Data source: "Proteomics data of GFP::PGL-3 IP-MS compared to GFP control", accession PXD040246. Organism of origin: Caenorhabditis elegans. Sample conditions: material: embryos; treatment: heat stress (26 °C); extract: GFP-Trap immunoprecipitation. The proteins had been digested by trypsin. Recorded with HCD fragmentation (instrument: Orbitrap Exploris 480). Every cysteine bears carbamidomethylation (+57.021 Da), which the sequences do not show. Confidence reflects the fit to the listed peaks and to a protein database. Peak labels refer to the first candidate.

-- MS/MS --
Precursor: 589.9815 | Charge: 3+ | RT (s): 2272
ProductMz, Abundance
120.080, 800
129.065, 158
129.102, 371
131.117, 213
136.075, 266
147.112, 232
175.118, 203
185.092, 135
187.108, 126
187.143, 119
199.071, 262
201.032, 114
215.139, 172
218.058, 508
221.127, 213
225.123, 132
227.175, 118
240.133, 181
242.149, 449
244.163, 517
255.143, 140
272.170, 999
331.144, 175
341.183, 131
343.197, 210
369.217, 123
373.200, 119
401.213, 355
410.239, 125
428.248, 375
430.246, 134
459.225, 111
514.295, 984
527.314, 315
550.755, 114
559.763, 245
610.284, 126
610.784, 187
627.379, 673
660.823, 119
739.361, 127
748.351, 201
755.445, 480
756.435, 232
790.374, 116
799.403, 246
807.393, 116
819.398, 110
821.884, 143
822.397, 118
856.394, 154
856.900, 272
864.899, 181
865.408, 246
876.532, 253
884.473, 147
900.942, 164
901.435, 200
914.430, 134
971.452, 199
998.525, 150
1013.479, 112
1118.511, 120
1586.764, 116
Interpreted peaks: 175.118 [y1] | 272.170 [y2] | 401.213 [y3] | 514.295 [y4] | 627.379 [y5] | 755.445 [y6] | 884.473 [y7] | 998.525 [y8] | 242.149 [b2] | 343.197 [b3] | 527.314 [b5] | 1013.479 [b9] | 255.143 [y2-NH3] | 369.217 [y6-H2O 2+] | 819.398 [y14-NH3 2+] | 225.123 [b2-NH3]
Top hit: LQTLAENNEQILEPR (99%)
Modified residues: none; Precursor error: +3.6 ppm; Share of listed intensity explained: 36%; Bond coverage: 11 of 14; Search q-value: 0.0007; Protein: Eukaryotic translation initiation factor 3 subunit C (eif-3.C, O02328); Position in protein: 820-834; Species: Caenorhabditis elegans; Precursor neutral mass: 1766.923 Da